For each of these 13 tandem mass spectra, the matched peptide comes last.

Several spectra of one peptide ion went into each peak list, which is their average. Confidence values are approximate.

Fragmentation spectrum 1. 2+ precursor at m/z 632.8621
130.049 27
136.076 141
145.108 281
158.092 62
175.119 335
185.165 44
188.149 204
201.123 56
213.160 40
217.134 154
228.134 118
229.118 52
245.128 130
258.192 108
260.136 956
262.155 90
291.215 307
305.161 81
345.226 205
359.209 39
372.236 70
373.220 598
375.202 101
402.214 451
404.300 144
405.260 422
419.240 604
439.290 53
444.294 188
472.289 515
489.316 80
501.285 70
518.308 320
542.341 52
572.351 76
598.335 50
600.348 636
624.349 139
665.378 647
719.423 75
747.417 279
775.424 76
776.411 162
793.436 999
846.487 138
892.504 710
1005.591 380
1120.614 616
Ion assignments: 145.108 -> tag ion, 158.092 -> y1-17, 175.119 -> y1, 185.165 -> IV-28 internal, 213.160 -> IV internal, 217.134 -> PF-28 internal, 228.134 -> VQ internal, 245.128 -> PF internal, 260.136 -> b1, 305.161 -> y2-17, 345.226 -> a2, 373.220 -> b2, 375.202 -> VQF internal, 402.214 -> y3-17, 419.240 -> y3, 444.294 -> a3, 472.289 -> b3, 501.285 -> y4-17, 518.308 -> y4, 572.351 -> a4, 600.348 -> b4, 624.349 -> parent-17(2+), 665.378 -> y5, 719.423 -> a5, 747.417 -> b5, 776.411 -> y6-17, 793.436 -> y6, 846.487 -> b6, 892.504 -> y7, 1005.591 -> y8
Top hit: (+144.10)-DIVQFVPFR
Reliability: very high
Other contenders: none in contention

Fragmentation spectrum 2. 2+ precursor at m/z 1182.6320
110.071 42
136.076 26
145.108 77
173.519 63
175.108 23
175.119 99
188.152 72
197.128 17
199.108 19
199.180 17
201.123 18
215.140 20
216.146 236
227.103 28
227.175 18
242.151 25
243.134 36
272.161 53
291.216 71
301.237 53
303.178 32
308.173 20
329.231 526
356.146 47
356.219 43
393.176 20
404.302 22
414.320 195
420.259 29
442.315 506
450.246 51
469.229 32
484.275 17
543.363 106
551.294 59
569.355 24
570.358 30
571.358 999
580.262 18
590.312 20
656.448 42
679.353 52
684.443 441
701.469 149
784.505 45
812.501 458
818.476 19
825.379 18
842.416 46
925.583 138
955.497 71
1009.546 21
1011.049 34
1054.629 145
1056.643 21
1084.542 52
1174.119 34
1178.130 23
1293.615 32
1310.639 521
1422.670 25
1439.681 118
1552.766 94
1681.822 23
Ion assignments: 136.076 -> imm Y, 145.108 -> tag ion, 175.119 -> y1, 188.152 -> a1, 199.108 -> EP-28 internal, 199.180 -> LL-28 internal, 215.140 -> LE-28 internal, 216.146 -> b1, 227.103 -> EP internal, 227.175 -> LL internal, 242.151 -> LQ internal, 243.134 -> LE internal, 301.237 -> a2, 303.178 -> y2, 329.231 -> b2, 356.146 -> EPE internal, 356.219 -> LLE internal, 393.176 -> YQT internal, 414.320 -> a3, 442.315 -> b3, 450.246 -> y3, 469.229 -> LEPE internal, 484.275 -> LELQ internal, 543.363 -> a4, 551.294 -> y4, 571.358 -> b4, 656.448 -> a5, 679.353 -> y5, 684.443 -> b5, 784.505 -> a6, 812.501 -> b6, 842.416 -> y6, 925.583 -> b7, 955.497 -> y7, 1054.629 -> b8, 1084.542 -> y8, 1174.119 -> parent-17(2+), 1293.615 -> y10-17, 1310.639 -> y10, 1439.681 -> y11, 1552.766 -> y12
Top hit: (+144.10)-ALLELQLEPEELYQTFQR
Reliability: very high
Other contenders: none in contention

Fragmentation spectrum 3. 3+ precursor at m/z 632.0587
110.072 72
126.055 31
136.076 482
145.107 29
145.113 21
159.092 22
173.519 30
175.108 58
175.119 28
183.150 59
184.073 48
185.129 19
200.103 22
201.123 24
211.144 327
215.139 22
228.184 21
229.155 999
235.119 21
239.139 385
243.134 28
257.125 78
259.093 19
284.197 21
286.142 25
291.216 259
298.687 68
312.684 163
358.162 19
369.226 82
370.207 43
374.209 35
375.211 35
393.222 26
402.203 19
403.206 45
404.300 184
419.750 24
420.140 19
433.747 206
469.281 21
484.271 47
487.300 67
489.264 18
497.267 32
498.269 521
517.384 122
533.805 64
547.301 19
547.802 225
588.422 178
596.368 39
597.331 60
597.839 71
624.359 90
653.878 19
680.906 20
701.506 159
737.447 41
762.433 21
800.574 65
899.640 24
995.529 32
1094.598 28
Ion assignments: 110.072 -> imm H, 145.107 -> tag ion, 185.129 -> LA internal, 215.139 -> LT internal, 243.134 -> LE internal, 259.093 -> EE internal, 284.197 -> VLA internal, 291.216 -> y1, 312.684 -> b5(2+), 358.162 -> EEV internal, 369.226 -> b6(2+), 404.300 -> y2, 433.747 -> b7(2+), 487.300 -> b4, 489.264 -> b8-18(2+), 498.269 -> b8(2+), 517.384 -> y3, 547.802 -> b9(2+), 588.422 -> y4, 596.368 -> a5, 597.331 -> b10(2+), 597.839 -> b10(2+) 13C, 624.359 -> b5, 653.878 -> b11(2+), 701.506 -> y5, 737.447 -> b6, 800.574 -> y6, 899.640 -> y7, 995.529 -> b8, 1094.598 -> b9
Top hit: (+144.10)-ALTGHLEEVVLALLK(+144.10)
Reliability: very high
Other contenders: none in contention

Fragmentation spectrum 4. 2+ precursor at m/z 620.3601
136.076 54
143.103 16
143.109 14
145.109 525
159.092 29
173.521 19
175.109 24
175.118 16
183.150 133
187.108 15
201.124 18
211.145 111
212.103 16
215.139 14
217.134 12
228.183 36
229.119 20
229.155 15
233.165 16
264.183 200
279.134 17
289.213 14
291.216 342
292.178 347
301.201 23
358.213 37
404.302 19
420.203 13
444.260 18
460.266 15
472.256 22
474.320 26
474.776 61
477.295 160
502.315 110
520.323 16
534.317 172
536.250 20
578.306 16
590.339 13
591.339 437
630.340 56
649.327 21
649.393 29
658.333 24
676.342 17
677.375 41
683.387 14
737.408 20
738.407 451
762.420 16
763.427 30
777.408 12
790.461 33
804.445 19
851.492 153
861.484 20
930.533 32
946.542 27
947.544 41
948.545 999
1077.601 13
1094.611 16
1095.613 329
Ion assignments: 145.109 -> tag ion, 159.092 -> imm W, 183.150 -> PL-28 internal, 211.145 -> PL internal, 264.183 -> a1, 291.216 -> y1, 292.178 -> b1, 358.213 -> PLF internal, 460.266 -> y2-17, 472.256 -> PLFGG internal, 474.320 -> a3, 474.776 -> y7(2+), 477.295 -> y2, 502.315 -> b3, 534.317 -> y3, 591.339 -> y4, 658.333 -> PLFGGW internal, 738.407 -> y5, 763.427 -> b6, 851.492 -> y6, 948.545 -> y7
Top hit: (+144.10)-FPLFGGWK(+144.10)
Reliability: very high
Other contenders: none in contention

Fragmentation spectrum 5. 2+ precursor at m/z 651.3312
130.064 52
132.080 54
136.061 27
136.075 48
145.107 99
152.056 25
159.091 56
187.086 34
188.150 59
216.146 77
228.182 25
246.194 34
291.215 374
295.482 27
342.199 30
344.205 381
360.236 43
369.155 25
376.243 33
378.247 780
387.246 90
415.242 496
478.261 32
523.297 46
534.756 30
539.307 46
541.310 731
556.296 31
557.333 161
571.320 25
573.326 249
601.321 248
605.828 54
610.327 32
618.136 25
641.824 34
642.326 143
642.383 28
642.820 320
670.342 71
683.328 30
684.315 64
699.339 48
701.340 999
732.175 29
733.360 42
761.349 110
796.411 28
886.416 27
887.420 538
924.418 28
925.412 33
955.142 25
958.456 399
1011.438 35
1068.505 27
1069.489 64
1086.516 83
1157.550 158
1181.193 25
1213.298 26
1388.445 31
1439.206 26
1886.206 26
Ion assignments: 136.075 -> imm Y, 145.107 -> tag ion, 159.091 -> imm W, 188.150 -> a1, 216.146 -> b1, 291.215 -> y1, 344.205 -> b2, 360.236 -> y2-18, 378.247 -> y2, 387.246 -> a3, 415.242 -> b3, 523.297 -> y3-18, 534.756 -> y7-18(2+), 541.310 -> y3, 573.326 -> a4, 601.321 -> b4, 642.326 -> parent-18(2+), 642.820 -> parent-17(2+), 683.328 -> y4-18, 684.315 -> y4-17, 701.340 -> y4, 733.360 -> a5, 761.349 -> b5, 887.420 -> y5, 924.418 -> b6, 958.456 -> y6, 1011.438 -> b7, 1068.505 -> y7-18, 1069.489 -> y7-17, 1086.516 -> y7
Top hit: (+144.10)-AQAWC(+57.02)YSK(+144.10)
Reliability: very high
Other contenders: none in contention

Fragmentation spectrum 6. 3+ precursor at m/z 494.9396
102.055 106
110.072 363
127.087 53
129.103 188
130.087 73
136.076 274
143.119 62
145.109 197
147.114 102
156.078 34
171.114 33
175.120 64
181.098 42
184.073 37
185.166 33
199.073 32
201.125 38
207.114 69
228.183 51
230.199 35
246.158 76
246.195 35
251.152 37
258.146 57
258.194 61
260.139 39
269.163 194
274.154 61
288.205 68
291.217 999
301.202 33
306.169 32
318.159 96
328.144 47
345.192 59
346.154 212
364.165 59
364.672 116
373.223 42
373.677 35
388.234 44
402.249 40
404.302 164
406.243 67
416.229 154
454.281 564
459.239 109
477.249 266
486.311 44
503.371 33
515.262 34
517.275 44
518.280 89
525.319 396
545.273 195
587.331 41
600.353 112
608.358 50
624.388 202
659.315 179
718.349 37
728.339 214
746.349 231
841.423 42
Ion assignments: 102.055 -> imm E, 136.076 -> imm Y, 143.119 -> VA-28 internal, 145.109 -> tag ion, 171.114 -> VA internal, 201.125 -> SL internal, 246.158 -> a1, 274.154 -> b1, 291.217 -> y1, 345.192 -> b2, 388.234 -> a3, 416.229 -> b3, 454.281 -> y2, 517.275 -> a4, 525.319 -> y3, 545.273 -> b4, 624.388 -> y4, 659.315 -> b5, 718.349 -> a6, 728.339 -> b6-18, 746.349 -> b6, 841.423 -> b7-18
Top hit: (+144.10)-EAAENSLVAYK(+144.10)
Reliability: very high
Other contenders: none in contention

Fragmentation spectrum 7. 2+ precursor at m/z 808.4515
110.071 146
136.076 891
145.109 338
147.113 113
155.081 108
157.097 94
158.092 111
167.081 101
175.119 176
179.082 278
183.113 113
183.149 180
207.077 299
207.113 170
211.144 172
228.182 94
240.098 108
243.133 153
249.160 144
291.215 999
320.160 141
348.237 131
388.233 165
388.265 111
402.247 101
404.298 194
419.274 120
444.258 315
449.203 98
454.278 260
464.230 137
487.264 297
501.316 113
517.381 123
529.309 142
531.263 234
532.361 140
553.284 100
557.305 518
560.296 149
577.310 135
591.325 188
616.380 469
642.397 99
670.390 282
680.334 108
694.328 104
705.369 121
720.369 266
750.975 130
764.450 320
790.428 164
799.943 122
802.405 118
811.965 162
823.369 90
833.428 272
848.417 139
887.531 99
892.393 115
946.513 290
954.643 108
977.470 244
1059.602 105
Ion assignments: 145.109 -> tag ion, 158.092 -> y1-17, 175.119 -> y1, 464.230 -> y4, 529.309 -> a4, 557.305 -> b4, 577.310 -> y5, 642.397 -> a5, 670.390 -> b5, 705.369 -> y6, 799.943 -> parent-17(2+), 833.428 -> y7, 946.513 -> y8, 1059.602 -> y9
Top hit: (+144.10)-DSPLLLQQISAMR
Reliability: very high
Other contenders: none in contention

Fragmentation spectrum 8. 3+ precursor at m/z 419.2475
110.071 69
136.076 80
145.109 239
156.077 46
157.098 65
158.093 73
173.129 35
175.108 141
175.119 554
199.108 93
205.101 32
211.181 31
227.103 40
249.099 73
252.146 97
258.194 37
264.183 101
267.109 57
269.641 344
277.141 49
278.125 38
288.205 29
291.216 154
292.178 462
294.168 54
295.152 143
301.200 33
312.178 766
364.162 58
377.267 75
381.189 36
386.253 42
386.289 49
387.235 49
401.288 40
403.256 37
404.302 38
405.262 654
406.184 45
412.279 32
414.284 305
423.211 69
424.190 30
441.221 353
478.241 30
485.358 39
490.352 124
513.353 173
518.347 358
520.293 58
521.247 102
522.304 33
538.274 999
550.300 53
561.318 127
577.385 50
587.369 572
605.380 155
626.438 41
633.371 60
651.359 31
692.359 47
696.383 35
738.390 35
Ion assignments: 110.071 -> imm H, 145.109 -> tag ion, 158.093 -> y1-17, 175.119 -> y1, 199.108 -> PE-28 internal, 227.103 -> PE internal, 249.099 -> EH-18 internal, 264.183 -> a1, 267.109 -> EH internal, 269.641 -> y4(2+), 292.178 -> b1, 294.168 -> y2-18, 295.152 -> y2-17, 312.178 -> y2, 364.162 -> PEH internal, 377.267 -> a2, 405.262 -> b2, 423.211 -> y3-18, 424.190 -> y3-17, 441.221 -> y3, 490.352 -> a3, 518.347 -> b3, 521.247 -> y4-17, 538.274 -> y4, 577.385 -> a4, 587.369 -> b4-18, 605.380 -> b4, 651.359 -> y5, 738.390 -> y6
Top hit: (+144.10)-FLLSLPEHR
Reliability: very high
Other contenders: none in contention

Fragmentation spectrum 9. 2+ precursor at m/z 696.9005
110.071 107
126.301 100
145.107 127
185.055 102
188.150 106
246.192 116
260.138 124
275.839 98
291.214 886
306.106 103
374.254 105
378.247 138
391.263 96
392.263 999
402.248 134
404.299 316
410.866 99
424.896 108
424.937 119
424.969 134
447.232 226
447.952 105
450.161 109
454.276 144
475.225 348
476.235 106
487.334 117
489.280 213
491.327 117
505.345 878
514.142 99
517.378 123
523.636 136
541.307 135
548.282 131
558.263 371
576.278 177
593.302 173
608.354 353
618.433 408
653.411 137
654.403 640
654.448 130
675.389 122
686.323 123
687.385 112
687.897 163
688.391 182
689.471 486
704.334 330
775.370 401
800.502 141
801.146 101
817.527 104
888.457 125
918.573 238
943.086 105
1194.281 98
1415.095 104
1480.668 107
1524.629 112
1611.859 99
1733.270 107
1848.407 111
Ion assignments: 145.107 -> tag ion, 260.138 -> b1, 291.214 -> y1, 374.254 -> y2-18, 392.263 -> y2, 447.232 -> a3, 475.225 -> b3, 476.235 -> b3 13C, 487.334 -> y3-18, 505.345 -> y3, 548.282 -> a4, 558.263 -> b4-18, 576.278 -> b4, 618.433 -> y4, 686.323 -> b5-18, 687.897 -> parent-18(2+), 688.391 -> parent-17(2+), 689.471 -> y5, 704.334 -> b5, 775.370 -> b6, 800.502 -> y6-17, 817.527 -> y6, 888.457 -> b7, 918.573 -> y7
Top hit: (+144.10)-DSQTQAILTK(+144.10)
Reliability: very high
Other contenders: none in contention

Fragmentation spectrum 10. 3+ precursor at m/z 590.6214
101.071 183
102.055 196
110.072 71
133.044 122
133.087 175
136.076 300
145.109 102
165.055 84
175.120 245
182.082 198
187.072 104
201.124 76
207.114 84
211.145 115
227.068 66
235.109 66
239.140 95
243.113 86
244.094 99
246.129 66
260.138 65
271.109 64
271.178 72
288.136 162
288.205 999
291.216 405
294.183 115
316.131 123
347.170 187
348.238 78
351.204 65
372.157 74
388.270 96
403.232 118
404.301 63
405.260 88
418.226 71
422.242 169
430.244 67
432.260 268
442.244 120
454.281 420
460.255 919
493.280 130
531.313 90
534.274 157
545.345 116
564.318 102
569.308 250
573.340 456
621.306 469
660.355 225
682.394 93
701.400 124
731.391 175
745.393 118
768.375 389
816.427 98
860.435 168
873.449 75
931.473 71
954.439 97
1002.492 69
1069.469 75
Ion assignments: 101.071 -> imm Q, 102.055 -> imm E, 145.109 -> tag ion, 175.120 -> y1, 187.072 -> GE internal, 201.124 -> SL internal, 207.114 -> FS-28 internal, 235.109 -> FS internal, 244.094 -> QD internal, 260.138 -> b1, 271.178 -> y2-17, 288.205 -> y2, 347.170 -> b2, 403.232 -> y3, 432.260 -> a3, 442.244 -> b3-18, 460.255 -> b3, 534.274 -> y4, 545.345 -> a4, 573.340 -> b4, 621.306 -> y5, 701.400 -> b5, 768.375 -> y6, 816.427 -> b6, 873.449 -> b7, 954.439 -> y8, 1002.492 -> b8, 1069.469 -> y9
Top hit: (+144.10)-DSLLQDGEFSMDLR
Reliability: very high
Other contenders: none in contention

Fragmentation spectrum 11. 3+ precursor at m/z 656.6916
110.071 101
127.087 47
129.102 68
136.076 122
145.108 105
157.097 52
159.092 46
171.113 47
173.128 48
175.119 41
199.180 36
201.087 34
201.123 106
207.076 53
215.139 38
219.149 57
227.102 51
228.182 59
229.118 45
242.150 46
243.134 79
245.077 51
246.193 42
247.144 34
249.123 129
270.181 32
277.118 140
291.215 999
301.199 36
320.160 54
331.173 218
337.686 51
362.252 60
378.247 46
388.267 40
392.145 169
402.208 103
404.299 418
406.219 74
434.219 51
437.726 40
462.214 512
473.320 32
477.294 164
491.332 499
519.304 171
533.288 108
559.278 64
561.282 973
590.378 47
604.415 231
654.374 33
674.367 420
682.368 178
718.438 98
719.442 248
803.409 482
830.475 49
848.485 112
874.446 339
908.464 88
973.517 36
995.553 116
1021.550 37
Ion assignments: 145.108 -> tag ion, 171.113 -> AV internal, 173.128 -> LS-28 internal, 201.087 -> EA internal, 201.123 -> LS internal, 215.139 -> IE-28 internal, 219.149 -> VF-28 internal, 229.118 -> DL internal, 243.134 -> IE internal, 245.077 -> ED internal, 247.144 -> VF internal, 249.123 -> FE-28 internal, 277.118 -> FE internal, 291.215 -> y1, 331.173 -> b2, 392.145 -> FED internal, 404.299 -> y2, 434.219 -> a3, 462.214 -> b3, 473.320 -> y3-18, 491.332 -> y3, 533.288 -> a4, 561.282 -> b4, 604.415 -> y4, 674.367 -> b5, 719.442 -> y5, 803.409 -> b6, 830.475 -> y6-18, 848.485 -> y6, 874.446 -> b7, 973.517 -> b8, 995.553 -> y7
Top hit: (+144.10)-ADMVIEAVFEDLSLK(+144.10)
Reliability: very high
Other contenders: none in contention

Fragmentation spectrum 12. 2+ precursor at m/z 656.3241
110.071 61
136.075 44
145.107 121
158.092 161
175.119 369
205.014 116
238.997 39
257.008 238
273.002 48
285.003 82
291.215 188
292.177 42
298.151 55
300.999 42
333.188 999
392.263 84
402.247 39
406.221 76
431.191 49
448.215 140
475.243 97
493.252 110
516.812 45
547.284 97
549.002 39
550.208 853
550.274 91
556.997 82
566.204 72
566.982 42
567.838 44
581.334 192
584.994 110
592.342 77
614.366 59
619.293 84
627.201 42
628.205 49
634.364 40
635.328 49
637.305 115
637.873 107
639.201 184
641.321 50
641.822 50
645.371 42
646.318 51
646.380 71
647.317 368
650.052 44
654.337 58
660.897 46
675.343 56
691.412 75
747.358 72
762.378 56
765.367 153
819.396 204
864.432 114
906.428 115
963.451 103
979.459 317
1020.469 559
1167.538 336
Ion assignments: 145.107 -> tag ion, 158.092 -> y1-17, 175.119 -> y1, 292.177 -> b1, 333.188 -> y3, 406.221 -> b3, 431.191 -> y4-17, 448.215 -> y4, 475.243 -> b4-18, 493.252 -> b4, 547.284 -> y5, 550.274 -> b5, 619.293 -> b6-18, 637.305 -> b6, 647.317 -> parent-18(2+), 675.343 -> y6, 747.358 -> b7-18, 762.378 -> y7, 765.367 -> b7, 819.396 -> y8, 864.432 -> b8, 906.428 -> y9, 963.451 -> y10, 979.459 -> b9, 1020.469 -> y11
Top hit: (+144.10)-FGGSGSQVDSAR
Reliability: very high
Other contenders: none in contention

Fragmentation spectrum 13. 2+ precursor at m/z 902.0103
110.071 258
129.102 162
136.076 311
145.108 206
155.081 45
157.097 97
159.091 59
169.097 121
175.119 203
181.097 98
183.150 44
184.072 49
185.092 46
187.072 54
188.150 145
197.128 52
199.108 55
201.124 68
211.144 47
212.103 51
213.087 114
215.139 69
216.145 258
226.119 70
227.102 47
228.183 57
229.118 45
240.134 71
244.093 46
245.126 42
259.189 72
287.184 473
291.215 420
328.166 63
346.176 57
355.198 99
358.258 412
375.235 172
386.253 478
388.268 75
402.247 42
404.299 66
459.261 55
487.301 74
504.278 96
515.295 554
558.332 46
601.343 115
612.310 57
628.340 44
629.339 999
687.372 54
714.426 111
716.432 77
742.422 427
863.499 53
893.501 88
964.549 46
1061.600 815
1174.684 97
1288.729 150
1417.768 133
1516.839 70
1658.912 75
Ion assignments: 145.108 -> tag ion, 175.119 -> y1, 181.097 -> PT-18 internal, 183.150 -> LP-28 internal, 188.150 -> a1, 199.108 -> PT internal, 201.124 -> LS internal, 211.144 -> LP internal, 216.145 -> b1, 229.118 -> VE internal, 244.093 -> EN internal, 245.126 -> y2-17, 259.189 -> a2, 287.184 -> b2, 328.166 -> PTF-18 internal, 346.176 -> PTF internal, 358.258 -> a3, 375.235 -> y3, 386.253 -> b3, 459.261 -> LPTF internal, 487.301 -> a4, 504.278 -> y4, 515.295 -> b4, 558.332 -> PTFLV internal, 601.343 -> a5, 612.310 -> b5-17, 629.339 -> b5, 687.372 -> PTFLVE internal, 714.426 -> a6, 716.432 -> y6, 742.422 -> b6, 863.499 -> y7, 893.501 -> parent-17(2+), 964.549 -> y8, 1061.600 -> y9, 1174.684 -> y10, 1288.729 -> y11, 1417.768 -> y12, 1516.839 -> y13
Top hit: (+144.10)-AAVENLPTFLVELSR
Reliability: very high
Other contenders: none in contention

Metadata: Sample origin: Plasmodium falciparum. Note that fragmentation was by HCD.